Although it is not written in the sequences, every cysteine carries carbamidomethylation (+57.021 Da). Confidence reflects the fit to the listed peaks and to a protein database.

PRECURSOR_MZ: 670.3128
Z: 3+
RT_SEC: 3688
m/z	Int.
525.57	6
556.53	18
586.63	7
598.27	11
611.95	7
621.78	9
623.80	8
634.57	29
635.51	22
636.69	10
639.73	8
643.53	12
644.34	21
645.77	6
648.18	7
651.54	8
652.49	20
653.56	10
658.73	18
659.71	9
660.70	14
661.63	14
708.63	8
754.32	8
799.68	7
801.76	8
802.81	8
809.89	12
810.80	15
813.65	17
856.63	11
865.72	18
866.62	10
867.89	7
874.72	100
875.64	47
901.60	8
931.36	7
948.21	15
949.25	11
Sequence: no peptide assigned
Measured neutral mass: 2007.917 Da

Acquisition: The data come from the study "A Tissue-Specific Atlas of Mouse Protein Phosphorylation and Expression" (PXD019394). organism=Mus musculus. Sample conditions: run type: fraction series; material: brain; extract: whole proteome, in-gel tryptic digest; fraction: 4. The protein sample was treated with trypsin for digestion. The measurements used LTQ Orbitrap as the mass spectrometer and CID for fragmentation. Fragments were measured at unit resolution, so match them within 0.5 m/z.